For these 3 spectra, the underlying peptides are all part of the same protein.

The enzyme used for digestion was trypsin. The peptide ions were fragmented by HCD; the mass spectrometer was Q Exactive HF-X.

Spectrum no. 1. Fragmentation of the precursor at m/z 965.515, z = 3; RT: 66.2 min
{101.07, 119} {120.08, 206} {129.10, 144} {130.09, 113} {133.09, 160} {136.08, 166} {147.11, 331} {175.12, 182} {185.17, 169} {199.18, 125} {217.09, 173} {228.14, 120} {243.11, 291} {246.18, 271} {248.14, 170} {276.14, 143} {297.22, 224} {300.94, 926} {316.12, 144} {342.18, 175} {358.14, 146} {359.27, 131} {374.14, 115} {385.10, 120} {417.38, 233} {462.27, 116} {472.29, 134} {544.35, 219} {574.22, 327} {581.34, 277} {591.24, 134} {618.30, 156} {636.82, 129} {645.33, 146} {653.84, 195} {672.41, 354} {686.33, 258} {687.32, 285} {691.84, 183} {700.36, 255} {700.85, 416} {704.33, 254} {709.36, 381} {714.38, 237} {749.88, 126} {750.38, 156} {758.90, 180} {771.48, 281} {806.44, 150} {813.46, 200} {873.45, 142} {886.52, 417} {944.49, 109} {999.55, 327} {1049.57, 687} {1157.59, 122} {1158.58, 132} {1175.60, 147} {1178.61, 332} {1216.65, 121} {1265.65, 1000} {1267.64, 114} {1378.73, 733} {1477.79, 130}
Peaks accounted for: 101.07 a1 | 120.08 imm F | 129.10 y1-H2O | 130.09 y1-NH3 | 136.08 imm Y | 147.11 y1 | 217.09 SE internal | 228.14 IN internal | 243.11 NQ internal | 246.18 y2 | 248.14 a2 | 276.14 b2 | 316.12 DEA internal | 342.18 NQV internal | 359.27 y3 | 374.14 b3-NH3 | 544.35 y5 | 574.22 b5-NH3 | 591.24 b5 | 636.82 b11-NH3(2+) | 645.33 b11(2+) | 672.41 y6 | 686.33 b6-H2O | 687.32 b6-NH3 | 700.36 b12-H2O(2+) | 700.85 b12-NH3(2+) | 704.33 b6 | 709.36 b12(2+) | 749.88 b13-H2O(2+) | 750.38 b13-NH3(2+) | 758.90 b13(2+) | 771.48 y7 | 806.44 b14-H2O(2+) | 886.52 y8 | 1049.57 y9 | 1157.59 b10-H2O | 1158.58 b10-NH3 | 1175.60 b10 | 1178.61 y10 | 1265.65 y11 | 1378.73 y12 | 1477.79 y13
Interpretation: QFDEAIKETINQVLSEYDVQNAIVK
ID confidence: 0.99
Other possibilities: none

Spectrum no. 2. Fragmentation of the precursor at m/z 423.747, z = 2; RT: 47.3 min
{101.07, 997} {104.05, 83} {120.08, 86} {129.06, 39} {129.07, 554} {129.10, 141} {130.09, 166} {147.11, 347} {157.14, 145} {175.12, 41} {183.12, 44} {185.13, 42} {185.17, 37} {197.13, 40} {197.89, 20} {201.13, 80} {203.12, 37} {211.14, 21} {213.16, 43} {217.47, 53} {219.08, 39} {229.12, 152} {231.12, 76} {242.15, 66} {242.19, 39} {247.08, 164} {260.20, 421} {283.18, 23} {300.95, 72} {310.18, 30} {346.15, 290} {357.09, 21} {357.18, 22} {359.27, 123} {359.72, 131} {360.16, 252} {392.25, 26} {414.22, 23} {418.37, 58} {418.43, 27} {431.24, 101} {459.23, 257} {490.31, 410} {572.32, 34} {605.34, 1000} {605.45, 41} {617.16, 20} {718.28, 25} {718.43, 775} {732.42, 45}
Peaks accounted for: 101.07 a2 | 104.05 imm M | 129.07 b2 | 129.10 y1-H2O | 130.09 y1-NH3 | 147.11 y1 | 157.14 AL-CO internal | 185.13 AL internal | 185.17 VI-CO internal | 201.13 LD-CO internal | 203.12 MV-CO internal | 213.16 VI internal | 219.08 DM-CO internal | 229.12 LD internal | 231.12 MV internal | 242.15 b3 | 242.19 y2-H2O | 247.08 DM internal | 260.20 y2 | 346.15 DMV internal | 357.18 b4 | 359.27 y3 | 359.72 y6(2+) | 360.16 LDM internal | 459.23 LDMV internal | 490.31 y4 | 605.34 y5 | 718.43 y6
Interpretation: GALDMVIK
ID confidence: 0.99
Other possibilities: none

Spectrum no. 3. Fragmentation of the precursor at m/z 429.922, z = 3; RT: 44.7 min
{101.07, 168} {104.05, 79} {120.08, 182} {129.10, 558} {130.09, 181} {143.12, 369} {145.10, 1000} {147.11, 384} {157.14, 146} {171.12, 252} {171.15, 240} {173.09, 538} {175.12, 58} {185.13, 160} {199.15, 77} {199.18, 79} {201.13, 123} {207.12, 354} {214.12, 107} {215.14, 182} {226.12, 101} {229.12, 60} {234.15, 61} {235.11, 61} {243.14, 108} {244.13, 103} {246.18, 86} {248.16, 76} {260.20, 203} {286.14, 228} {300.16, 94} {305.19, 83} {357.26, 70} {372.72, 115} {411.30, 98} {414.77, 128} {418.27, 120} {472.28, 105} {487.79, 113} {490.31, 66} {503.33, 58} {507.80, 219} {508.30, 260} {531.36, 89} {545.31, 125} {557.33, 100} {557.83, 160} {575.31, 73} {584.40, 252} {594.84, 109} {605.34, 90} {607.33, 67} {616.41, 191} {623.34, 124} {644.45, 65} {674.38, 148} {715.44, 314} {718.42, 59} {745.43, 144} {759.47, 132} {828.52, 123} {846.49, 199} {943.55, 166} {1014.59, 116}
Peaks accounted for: 104.05 imm M | 129.10 y1-H2O | 130.09 y1-NH3 | 147.11 y1 | 171.15 a2 | 199.15 b2 | 260.20 y2 | 487.79 y9(2+) | 490.31 y4 | 545.31 y10(2+) | 594.84 y11(2+) | 605.34 y5 | 718.42 y6 | 846.49 y8
Interpretation: VVDKGALDMVIK
ID confidence: 0.99
Other possibilities: none

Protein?
Citrate lyase acyl carrier protein (citD, A0AB35FZ07, Leuconostoc gelidum).

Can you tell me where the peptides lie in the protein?
QFDEAIKETINQVLSEYDVQNAIVK (39-63), VVDKGALDMVIK (64-75), GALDMVIK (68-75).

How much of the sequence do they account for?
Covered: 37 of 97 residues = 38%.